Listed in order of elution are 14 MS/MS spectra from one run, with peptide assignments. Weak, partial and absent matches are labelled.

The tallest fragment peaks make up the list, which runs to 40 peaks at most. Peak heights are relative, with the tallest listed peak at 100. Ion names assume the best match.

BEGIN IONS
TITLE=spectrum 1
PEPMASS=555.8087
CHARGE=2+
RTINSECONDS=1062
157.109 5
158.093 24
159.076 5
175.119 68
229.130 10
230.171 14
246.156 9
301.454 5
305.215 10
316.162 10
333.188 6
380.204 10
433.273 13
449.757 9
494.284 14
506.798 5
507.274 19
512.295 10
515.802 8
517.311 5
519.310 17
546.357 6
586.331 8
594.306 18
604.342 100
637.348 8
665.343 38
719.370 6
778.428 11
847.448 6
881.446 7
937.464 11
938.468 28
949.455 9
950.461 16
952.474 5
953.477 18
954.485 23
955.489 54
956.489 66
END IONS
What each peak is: 157.109: y_1-H2O | 158.093: y_1-NH3 | 159.076: SA internal | 175.119: y_1 | 229.130: y_2-NH3 | 246.156: y_2 | 305.215: intact tag | 316.162: y_3-NH3 | 333.188: y_3 | 507.274: b_2 | 517.311: y_5 | 586.331: y_6-H2O | 594.306: b_3 | 604.342: y_6 | 637.348: a_4 | 665.343: b_4 | 719.370: y_7 | 778.428: b_5 | 847.448: b_6-H2O
Possible peptides:
1. [TMTpro]-SDSALSAR	99%
Organism: Mus musculus
Order taken from the database: none

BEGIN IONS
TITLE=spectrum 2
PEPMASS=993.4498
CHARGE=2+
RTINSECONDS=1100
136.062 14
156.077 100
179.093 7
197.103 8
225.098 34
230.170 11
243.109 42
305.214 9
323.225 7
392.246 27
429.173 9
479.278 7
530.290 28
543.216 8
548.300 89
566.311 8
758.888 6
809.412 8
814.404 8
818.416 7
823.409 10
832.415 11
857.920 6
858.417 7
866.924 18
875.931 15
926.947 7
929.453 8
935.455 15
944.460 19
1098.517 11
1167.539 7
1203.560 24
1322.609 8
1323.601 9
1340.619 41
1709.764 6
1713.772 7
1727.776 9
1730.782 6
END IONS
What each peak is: 156.077: y_1 | 225.098: y_2-H2O | 243.109: y_2 | 305.214: intact tag | 392.246: b_1 | 429.173: y_4 | 479.278: b_2 | 543.216: y_5 | 548.300: b_3-H3PO4 | 758.888: b_13-H3PO4^2 | 823.409: b_14-H3PO4^2 | 866.924: b_15-H3PO4^2 | 944.460: precursor-H3PO4^2 | 1322.609: y_13-H2O | 1323.601: y_13-NH3 | 1340.619: y_13
Possible peptides:
1. [TMTpro]-SSS[Phospho]PRGEASSLNGESH	75%
2. [TMTpro]-SSSPRGEAS[Phospho]SLNGESH	15%
3. [TMTpro]-SSSPRGEASS[Phospho]LNGESH	10%
Localization is not certain.
Organism: Mus musculus

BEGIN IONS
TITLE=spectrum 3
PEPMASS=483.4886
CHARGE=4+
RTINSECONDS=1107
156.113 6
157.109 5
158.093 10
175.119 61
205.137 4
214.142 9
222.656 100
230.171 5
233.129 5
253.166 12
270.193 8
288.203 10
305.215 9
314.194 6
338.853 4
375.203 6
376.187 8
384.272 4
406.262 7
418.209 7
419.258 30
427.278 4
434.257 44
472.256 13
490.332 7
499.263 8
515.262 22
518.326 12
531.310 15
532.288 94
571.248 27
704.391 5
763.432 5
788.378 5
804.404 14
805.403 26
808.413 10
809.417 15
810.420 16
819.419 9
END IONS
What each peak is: 157.109: y_1-H2O | 158.093: y_1-NH3 | 175.119: y_1 | 214.142: y_3-NH3^2 | 222.656: y_3^2 | 305.215: intact tag | 314.194: y_2-NH3 | 419.258: b_1 | 427.278: y_3-NH3 | 490.332: a_2 | 518.326: b_2 | 704.391: b_4 | 819.419: b_5
Possible peptides:
1. [TMTpro]-NVADDTRS[Phospho]EDLRR	60%
2. [TMTpro]-NVADDT[Phospho]RSEDLRR	40%
Localization is not certain.

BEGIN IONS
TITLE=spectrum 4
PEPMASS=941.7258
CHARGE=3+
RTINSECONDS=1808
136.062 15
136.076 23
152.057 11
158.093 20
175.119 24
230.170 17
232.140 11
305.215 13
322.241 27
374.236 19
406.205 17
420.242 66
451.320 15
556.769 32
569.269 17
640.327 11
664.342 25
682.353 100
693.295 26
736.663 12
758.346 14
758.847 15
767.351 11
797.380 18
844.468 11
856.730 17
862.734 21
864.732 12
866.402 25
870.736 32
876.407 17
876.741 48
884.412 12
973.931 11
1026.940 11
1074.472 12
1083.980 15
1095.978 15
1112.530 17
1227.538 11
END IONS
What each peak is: 136.076: imm(Y) | 158.093: y_1-NH3 | 175.119: y_1 | 232.140: y_2 | 305.215: intact tag | 406.205: y_4 | 420.242: b_1 | 556.769: b_8^2 | 569.269: y_5 | 640.327: b_3 | 664.342: y_6-H2O | 682.353: y_6 | 797.380: y_7 | 866.402: y_8-H2O | 884.412: y_8 | 1112.530: b_8
Possible peptides:
1. [TMTpro]-DGYGGSRDS[Phospho]YSSS[Phospho]RSDLYSSGR	10%
2. [TMTpro]-DGYGGSRDS[Phospho]YSS[Phospho]SRSDLYSSGR	10%
3. [TMTpro]-DGYGGSRDS[Phospho]YS[Phospho]SSRSDLYSSGR	10%
4. [TMTpro]-DGYGGSRDSYS[Phospho]SS[Phospho]RSDLYSSGR	10%
Localization is not certain.

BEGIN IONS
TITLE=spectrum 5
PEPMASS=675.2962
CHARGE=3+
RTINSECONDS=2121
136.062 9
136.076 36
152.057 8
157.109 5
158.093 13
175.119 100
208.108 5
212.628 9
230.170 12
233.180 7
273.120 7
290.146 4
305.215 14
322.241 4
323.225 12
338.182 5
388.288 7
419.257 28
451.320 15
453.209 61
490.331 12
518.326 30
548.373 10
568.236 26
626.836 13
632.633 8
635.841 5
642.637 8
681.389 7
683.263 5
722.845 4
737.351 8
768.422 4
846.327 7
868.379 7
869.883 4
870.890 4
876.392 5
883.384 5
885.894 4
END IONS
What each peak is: 136.076: imm(Y) | 157.109: y_1-H2O | 158.093: y_1-NH3 | 175.119: y_1 | 273.120: y_2-NH3 | 290.146: y_2 | 305.215: intact tag | 419.257: b_1 | 453.209: y_3 | 490.331: a_2 | 518.326: b_2 | 568.236: y_4 | 642.637: precursor-H3PO4^3 | 681.389: b_3 | 683.263: y_5 | 737.351: b_10-H3PO4^2 | 768.422: b_4 | 846.327: y_6 | 876.392: b_12-H3PO4^2
Possible peptides:
1. [TMTpro]-NVYSS[Phospho]SRYDDYDR	50%
2. [TMTpro]-NVYSSS[Phospho]RYDDYDR	45%
Localization is not certain.
Organism: Mus musculus

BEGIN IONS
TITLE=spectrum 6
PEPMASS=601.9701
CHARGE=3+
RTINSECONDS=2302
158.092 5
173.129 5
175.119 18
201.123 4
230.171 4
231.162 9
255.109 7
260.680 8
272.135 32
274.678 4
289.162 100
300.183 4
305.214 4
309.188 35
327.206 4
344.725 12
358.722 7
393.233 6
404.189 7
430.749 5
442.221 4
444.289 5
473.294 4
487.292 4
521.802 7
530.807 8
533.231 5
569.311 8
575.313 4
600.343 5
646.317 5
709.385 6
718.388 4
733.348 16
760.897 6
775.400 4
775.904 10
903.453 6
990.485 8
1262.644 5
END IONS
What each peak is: 158.092: y_1-NH3 | 173.129: IS-CO internal | 175.119: y_1 | 201.123: IS internal | 231.162: b_1^2 | 272.135: y_2-NH3 | 274.678: b_2^2 | 289.162: y_2 | 305.214: intact tag | 309.188: b_3-H3PO4^2 | 358.722: b_4-H3PO4^2 | 404.189: y_3 | 430.749: b_6-H3PO4^2 | 442.221: b_5-H2O^2 | 487.292: b_7-H3PO4^2 | 530.807: b_8-H3PO4^2 | 533.231: y_4 | 569.311: precursor-H3PO4^3 | 646.317: y_5 | 709.385: b_11-H3PO4^2 | 733.348: y_6 | 903.453: y_8 | 990.485: y_9
Possible peptides:
1. [TMTpro]-RSS[Phospho]VSGISLEDNR	95%
2. [TMTpro]-RS[Phospho]SVSGISLEDNR	5%
Localization is not certain.
Organism: Mus musculus
Order taken from the database: S3-V4, G6-I7

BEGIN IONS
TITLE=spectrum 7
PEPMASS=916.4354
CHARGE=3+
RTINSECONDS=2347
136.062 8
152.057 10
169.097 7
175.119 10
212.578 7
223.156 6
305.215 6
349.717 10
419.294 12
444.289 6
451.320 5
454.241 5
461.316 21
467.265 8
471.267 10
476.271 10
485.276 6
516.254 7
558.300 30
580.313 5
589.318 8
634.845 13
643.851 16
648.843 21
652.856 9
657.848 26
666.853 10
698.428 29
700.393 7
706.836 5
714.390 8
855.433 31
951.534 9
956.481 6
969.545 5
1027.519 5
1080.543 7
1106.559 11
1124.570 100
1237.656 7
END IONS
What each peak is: 169.097: PA internal | 175.119: y_1 | 305.215: intact tag | 349.717: b_4-H3PO4^2 | 454.241: y_4-NH3 | 461.316: b_1 | 471.267: y_4 | 558.300: y_5 | 698.428: b_4-H3PO4 | 706.836: b_10-H3PO4^2 | 855.433: y_8 | 956.481: y_9 | 1027.519: y_10 | 1106.559: y_11-H2O | 1124.570: y_11 | 1237.656: y_12
Possible peptides:
1. [TMTpro]-RPAS[Phospho]PSS[Phospho]PEHLPATPAESPAQR	60%
2. [TMTpro]-RPAS[Phospho]PS[Phospho]SPEHLPATPAESPAQR	25%
Localization is not certain.
Organism: Mus musculus

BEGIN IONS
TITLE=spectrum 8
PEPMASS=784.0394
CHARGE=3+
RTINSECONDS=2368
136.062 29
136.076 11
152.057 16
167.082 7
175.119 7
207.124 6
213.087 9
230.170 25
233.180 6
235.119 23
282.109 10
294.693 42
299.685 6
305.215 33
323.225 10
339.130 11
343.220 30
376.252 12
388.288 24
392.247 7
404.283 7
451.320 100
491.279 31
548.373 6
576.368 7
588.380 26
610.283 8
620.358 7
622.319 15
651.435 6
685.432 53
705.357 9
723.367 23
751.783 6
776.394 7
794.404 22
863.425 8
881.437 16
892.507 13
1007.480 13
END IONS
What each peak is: 136.076: imm(Y) | 207.124: PH-CO internal | 213.087: PD internal | 235.119: PH internal | 294.693: y_2^2 | 305.215: intact tag | 343.220: y_3^2 | 376.252: b_1 | 451.320: y_1 | 491.279: b_2 | 588.380: y_2 | 622.319: b_3 | 685.432: y_3 | 705.357: b_4-H2O | 723.367: b_4 | 776.394: b_5-H2O | 794.404: b_5 | 863.425: b_6-H2O | 881.437: b_6 | 1007.480: b_8-H3PO4
Possible peptides:
1. [TMTpro]-ADMTASGS[Phospho]PDYGQPHK[TMTpro]	95%
Organism: Mus musculus
Order taken from the database: G7-Q13

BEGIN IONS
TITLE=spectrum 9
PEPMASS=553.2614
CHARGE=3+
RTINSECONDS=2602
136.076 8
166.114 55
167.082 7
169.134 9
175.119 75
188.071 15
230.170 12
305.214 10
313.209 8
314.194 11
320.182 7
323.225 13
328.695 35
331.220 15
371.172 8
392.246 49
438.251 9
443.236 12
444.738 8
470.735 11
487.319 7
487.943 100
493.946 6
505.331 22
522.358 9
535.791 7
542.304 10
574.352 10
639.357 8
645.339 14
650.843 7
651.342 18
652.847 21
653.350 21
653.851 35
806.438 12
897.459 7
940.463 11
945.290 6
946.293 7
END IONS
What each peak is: 136.076: imm(Y) | 166.114: y_2^2 | 175.119: y_1 | 305.214: intact tag | 313.209: y_2-H2O | 314.194: y_2-NH3 | 320.182: y_5-NH3^2 | 328.695: y_5^2 | 331.220: y_2 | 392.246: b_1 | 443.236: y_3-NH3 | 444.738: y_7-H3PO4^2 | 487.319: b_2-H2O | 505.331: b_2 | 542.304: y_4-NH3 | 574.352: b_3-H3PO4 | 639.357: y_5-NH3
Possible peptides:
1. [TMTpro]-SLS[Phospho]YS[Phospho]PVERR	90%
Organism: Mus musculus
Order taken from the database: S3-S5, P6-E8

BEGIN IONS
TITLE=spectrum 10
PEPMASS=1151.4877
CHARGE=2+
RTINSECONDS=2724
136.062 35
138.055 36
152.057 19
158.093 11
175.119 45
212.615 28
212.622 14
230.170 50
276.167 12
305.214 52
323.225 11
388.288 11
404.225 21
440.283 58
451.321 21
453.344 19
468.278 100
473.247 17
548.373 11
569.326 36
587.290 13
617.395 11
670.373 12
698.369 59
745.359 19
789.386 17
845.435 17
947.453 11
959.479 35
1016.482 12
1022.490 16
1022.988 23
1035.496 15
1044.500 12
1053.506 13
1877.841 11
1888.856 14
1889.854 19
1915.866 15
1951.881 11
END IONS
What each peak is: 158.093: y_1-NH3 | 175.119: y_1 | 276.167: y_2 | 305.214: intact tag | 404.225: y_3 | 440.283: a_1 | 468.278: b_1 | 473.247: y_4-H3PO4 | 569.326: b_2 | 670.373: a_3 | 698.369: b_3 | 789.386: y_8-H3PO4 | 845.435: b_4 | 959.479: b_5
Possible peptides:
1. [TMTpro]-YTEFNS[Phospho]STTGTGTS[Phospho]QTR	45%
2. [TMTpro]-YTEFNSS[Phospho]TTGTGTS[Phospho]QTR	30%
3. [TMTpro]-YTEFNSSTT[Phospho]GTGTS[Phospho]QTR	10%
4. [TMTpro]-YTEFNSST[Phospho]TGTGTS[Phospho]QTR	5%
Localization is not certain.
Organism: Mus musculus

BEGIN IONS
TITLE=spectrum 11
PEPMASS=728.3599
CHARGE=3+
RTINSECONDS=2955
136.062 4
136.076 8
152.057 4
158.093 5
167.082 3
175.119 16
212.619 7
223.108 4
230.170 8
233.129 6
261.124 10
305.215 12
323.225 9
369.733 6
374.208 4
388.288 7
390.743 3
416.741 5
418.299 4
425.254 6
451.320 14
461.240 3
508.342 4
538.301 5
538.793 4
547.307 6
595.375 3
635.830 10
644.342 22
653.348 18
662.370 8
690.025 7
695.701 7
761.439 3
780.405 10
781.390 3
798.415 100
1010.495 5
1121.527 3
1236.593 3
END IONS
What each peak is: 136.076: imm(Y) | 158.093: y_1-NH3 | 175.119: y_1 | 233.129: PY-CO internal | 261.124: PY internal | 305.215: intact tag | 374.208: PYL internal | 390.743: b_3^2 | 425.254: b_4-H3PO4^2 | 461.240: PYLS internal | 538.301: y_4 | 644.342: b_8-H3PO4^2 | 695.701: precursor-H3PO4^3 | 780.405: y_6-H2O | 781.390: y_6-NH3 | 798.415: y_6 | 1010.495: y_8 | 1121.527: y_9-H2O | 1236.593: y_10
Possible peptides:
1. [TMTpro]-RYRS[Phospho]PEPDPYLSYR	90%
Organism: Mus musculus
Order taken from the database: R1-R3, P5-E6, P7-D8, P9-Y10, L11-Y13

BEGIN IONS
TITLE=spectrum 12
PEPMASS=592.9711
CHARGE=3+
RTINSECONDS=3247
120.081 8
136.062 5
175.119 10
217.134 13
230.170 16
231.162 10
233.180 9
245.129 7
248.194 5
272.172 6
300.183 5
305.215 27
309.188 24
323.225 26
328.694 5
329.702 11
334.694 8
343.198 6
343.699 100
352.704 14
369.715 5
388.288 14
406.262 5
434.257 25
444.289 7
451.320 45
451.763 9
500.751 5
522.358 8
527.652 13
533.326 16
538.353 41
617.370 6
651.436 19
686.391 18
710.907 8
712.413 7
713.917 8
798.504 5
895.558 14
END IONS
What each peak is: 120.081: imm(F) | 231.162: b_1^2 | 305.215: intact tag | 309.188: b_3-H3PO4^2 | 451.320: y_1 | 538.353: y_2 | 617.370: b_3-H3PO4 | 651.436: y_3 | 798.504: y_4 | 895.558: y_5
Possible peptides:
1. [TMTpro]-RSS[Phospho]S[Phospho]PFLSK[TMTpro]	75%
2. [TMTpro]-RS[Phospho]SS[Phospho]PFLSK[TMTpro]	25%
Localization is not certain.
Organism: Mus musculus

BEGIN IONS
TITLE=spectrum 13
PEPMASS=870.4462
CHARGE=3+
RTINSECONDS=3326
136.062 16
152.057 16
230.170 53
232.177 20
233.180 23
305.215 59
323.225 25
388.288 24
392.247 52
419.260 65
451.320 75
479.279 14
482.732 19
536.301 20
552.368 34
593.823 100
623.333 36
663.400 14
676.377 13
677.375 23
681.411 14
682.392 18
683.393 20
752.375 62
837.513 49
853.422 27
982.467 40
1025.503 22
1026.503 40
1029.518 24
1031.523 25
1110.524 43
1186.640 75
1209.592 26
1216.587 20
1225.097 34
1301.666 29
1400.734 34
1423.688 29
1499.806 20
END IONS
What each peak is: 305.215: intact tag | 392.247: b_1 | 419.260: y_4^2 | 451.320: y_1 | 479.279: b_2 | 536.301: b_3 | 552.368: y_2 | 593.823: y_7^2 | 623.333: b_4 | 663.400: y_3-H2O | 681.411: y_3 | 752.375: b_5 | 837.513: y_4 | 853.422: b_6 | 982.467: b_7 | 1110.524: b_8 | 1186.640: y_7 | 1209.592: b_9 | 1301.666: y_8 | 1400.734: y_9 | 1423.688: b_11 | 1499.806: y_10
Possible peptides:
1. [TMTpro]-SSGSETEQVVDFSDRETK[TMTpro]	99%
Organism: Mus musculus
Order taken from the database: F12-D14

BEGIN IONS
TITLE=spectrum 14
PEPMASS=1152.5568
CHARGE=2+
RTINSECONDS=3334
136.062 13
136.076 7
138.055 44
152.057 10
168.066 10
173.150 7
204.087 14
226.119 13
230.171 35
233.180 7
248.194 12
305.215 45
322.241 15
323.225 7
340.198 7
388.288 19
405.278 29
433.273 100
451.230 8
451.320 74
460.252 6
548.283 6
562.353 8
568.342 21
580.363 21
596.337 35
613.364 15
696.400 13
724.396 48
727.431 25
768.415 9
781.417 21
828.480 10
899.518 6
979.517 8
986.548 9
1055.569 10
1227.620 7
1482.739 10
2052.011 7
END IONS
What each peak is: 136.076: imm(Y) | 305.215: intact tag | 405.278: a_1 | 433.273: b_1 | 451.320: y_1 | 562.353: y_2-H2O | 568.342: a_2 | 580.363: y_2 | 596.337: b_2 | 696.400: a_3 | 724.396: b_3 | 727.431: y_3 | 781.417: b_4 | 828.480: y_4 | 899.518: y_5 | 979.517: b_6 | 986.548: y_6 | 1055.569: y_7-H3PO4 | 1227.620: y_9-H3PO4 | 1482.739: y_12-H3PO4
Possible peptides:
1. [TMTpro]-QYQGPTGDS[Phospho]SATFEK[TMTpro]	95%
Organism: Mus musculus
Order taken from the database: P5-T6, G7-S9

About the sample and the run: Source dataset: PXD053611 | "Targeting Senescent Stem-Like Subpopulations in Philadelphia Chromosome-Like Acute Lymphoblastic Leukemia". The sample was taken from Mus musculus. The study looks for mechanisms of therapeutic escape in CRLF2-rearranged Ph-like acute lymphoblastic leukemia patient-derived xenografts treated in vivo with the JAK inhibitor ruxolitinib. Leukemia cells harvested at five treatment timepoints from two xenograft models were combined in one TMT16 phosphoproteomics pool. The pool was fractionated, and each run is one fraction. Enzyme used for proteolysis: trypsin. Recorded with HCD fragmentation (instrument: Q Exactive HF).